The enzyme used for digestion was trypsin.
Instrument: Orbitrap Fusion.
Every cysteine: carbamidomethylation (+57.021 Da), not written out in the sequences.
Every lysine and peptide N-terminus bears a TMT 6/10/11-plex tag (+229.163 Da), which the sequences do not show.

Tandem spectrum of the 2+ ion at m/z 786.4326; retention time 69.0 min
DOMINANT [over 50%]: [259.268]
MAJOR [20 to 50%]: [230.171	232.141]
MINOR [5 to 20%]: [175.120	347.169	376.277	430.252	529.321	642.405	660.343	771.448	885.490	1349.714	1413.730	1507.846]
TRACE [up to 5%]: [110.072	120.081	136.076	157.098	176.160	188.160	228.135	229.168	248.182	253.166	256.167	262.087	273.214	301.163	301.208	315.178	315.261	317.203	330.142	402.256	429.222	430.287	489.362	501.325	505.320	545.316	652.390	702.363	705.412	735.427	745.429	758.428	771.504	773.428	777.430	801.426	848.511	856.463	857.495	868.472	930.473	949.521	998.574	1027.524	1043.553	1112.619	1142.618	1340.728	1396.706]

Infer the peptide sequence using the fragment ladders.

A precursor at m/z 786.4326 with charge 2+ means a neutral mass of 1570.851 Da.

y series, read from the C-terminus, beginning at water plus a proton (19.018):
y1 175.120: +156.102 = R
y2 232.141: +57.021 = G
y3 347.169: +115.028 = tentatively D
y ion 801.426: +454.257 = an unresolved gap
y ion 930.473: +129.047 = E
y ion 1043.553: +113.080 = L/I
y ion 1142.618: +99.065 = V
The gap from the last y ion to the whole peptide (MH+) is 429.24, which corresponds to a gap that may be A + E, after taking off the terminal +229.16 (this step gives no order)

b ladder as read from the N-terminus, with a proton (1.007) as the base:
b1 301.208: +300.201 = A with the terminal +229.16
b2 430.252: +129.044 = E
b3 529.321: +99.069 = V
b4 642.405: +113.084 = L/I
b5 771.448: +129.043 = E
b6 885.490: +114.042 = N
b7 998.574: +113.084 = L/I
b8 1112.619: +114.045 = N
b10 1340.728: +228.109 = a gap that may be D + L/I, or E + V, or M + P (this step gives no order)
What remains between the final b ion and the whole peptide (MH+, less water)? 213.12 = a gap that may be G + R, or N + V (this step gives no order)

Given the precursor mass, the b ion at 1112.619 and the y ion at 347.169 break bonds that are 113.08 apart: L/I

Combined: AEVLENLNL<gap 115.028>GR. These steps give only the mass of each gap. Mass does not tell L from I, so L stands for either.

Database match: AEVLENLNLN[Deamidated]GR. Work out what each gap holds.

- N[Deamidated]: calculated 115.027, observed 115.028
Whole peptide: calculated 1570.852 Da, measured 1570.851.

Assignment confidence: 99%
Fragment assignments: 175.120 -> y1, 230.171 -> tag ion, 232.141 -> y2, 273.214 -> a1, 301.208 -> b1, 330.142 -> y3-NH3, 347.169 -> y3, 402.256 -> a2, 430.252 -> b2, 501.325 -> a3, 529.321 -> b3, 642.405 -> b4, 771.448 -> b5, 777.430 -> precursor-H2O^2, 801.426 -> y7, 857.495 -> a6, 868.472 -> b6-NH3, 885.490 -> b6, 930.473 -> y8, 998.574 -> b7, 1043.553 -> y9, 1112.619 -> b8, 1142.618 -> y10, 1340.728 -> b10